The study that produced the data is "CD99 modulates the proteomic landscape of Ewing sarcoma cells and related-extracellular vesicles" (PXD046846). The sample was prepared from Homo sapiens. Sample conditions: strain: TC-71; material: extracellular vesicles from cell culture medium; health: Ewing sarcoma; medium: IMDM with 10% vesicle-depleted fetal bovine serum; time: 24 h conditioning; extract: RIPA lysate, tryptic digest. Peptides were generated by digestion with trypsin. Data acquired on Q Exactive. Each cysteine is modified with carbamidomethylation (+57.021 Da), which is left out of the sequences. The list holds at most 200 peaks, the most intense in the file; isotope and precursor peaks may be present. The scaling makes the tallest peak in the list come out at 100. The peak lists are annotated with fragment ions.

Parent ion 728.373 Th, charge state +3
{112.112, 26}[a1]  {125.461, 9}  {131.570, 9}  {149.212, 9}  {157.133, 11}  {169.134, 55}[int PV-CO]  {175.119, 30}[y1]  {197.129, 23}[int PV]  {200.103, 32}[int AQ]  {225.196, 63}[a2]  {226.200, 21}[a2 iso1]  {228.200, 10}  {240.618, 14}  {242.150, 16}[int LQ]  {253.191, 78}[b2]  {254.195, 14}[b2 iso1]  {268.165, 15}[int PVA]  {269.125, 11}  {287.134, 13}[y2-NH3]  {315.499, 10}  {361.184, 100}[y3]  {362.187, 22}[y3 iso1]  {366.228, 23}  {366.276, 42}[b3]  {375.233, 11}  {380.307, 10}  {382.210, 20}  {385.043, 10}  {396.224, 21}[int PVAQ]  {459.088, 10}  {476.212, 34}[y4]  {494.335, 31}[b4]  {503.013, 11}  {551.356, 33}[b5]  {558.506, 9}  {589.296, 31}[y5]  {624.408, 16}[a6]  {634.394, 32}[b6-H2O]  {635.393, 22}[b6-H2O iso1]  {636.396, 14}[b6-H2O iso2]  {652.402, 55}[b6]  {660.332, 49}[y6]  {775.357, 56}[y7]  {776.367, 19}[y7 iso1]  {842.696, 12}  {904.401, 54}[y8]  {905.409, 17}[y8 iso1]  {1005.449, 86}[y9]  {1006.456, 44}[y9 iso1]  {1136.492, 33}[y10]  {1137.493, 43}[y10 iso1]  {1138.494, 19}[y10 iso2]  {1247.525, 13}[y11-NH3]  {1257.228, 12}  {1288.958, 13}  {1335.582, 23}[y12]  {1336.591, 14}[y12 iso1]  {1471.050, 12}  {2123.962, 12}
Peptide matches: {"(+26.02)-ILLQGTPVAQMTEDAIDGER": 0.90}
Mods: an acetaldehyde adduct on the N-terminus
Monoisotopic mass: 2182.0940 Da
Matched intensity: 84%
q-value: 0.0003
Species: Bos taurus
Order not fixed by the main ion series: I1-L2, P7-V8, A9-Q10, G18-E19